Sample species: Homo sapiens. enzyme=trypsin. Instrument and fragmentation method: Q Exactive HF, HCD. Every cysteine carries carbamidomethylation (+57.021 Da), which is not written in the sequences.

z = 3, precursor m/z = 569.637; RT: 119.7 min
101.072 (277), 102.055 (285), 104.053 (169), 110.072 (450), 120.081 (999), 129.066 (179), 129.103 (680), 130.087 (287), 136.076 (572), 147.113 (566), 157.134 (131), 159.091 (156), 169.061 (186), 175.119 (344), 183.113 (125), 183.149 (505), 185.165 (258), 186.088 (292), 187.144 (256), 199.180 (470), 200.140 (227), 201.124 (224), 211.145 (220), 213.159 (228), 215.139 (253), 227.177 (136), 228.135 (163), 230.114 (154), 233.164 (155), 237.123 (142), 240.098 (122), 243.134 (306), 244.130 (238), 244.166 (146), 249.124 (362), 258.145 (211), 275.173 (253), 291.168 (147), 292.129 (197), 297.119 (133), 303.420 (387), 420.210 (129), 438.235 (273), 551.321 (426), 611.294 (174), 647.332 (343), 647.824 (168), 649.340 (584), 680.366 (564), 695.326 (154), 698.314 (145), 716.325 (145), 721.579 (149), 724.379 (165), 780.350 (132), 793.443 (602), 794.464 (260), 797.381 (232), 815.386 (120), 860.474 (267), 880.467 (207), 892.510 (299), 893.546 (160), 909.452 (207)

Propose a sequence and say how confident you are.
GQTQEATVVLEIYQK
Certainty: confident

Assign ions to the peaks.
y1 147.11, y2 275.17, y3 438.24, y4 551.32, y5 680.37, y6 793.44, y7 892.51, b2 186.09, b7 716.33, b8 815.39, y1-18 129.10, y1-17 130.09, y2-17 258.15, b2-17 169.06, b7-18 698.31, b8-18 797.38, imm(Q) 101.07, imm(E) 102.06, imm(Y) 136.08

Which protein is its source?
Neural cell adhesion molecule 2 (NCAM2, O15394), residues 100 to 114.

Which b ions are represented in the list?
b2, b7 and b8.

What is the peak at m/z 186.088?
m/z 186.088 = b2; the first 2 residues (GQ), charge 1+.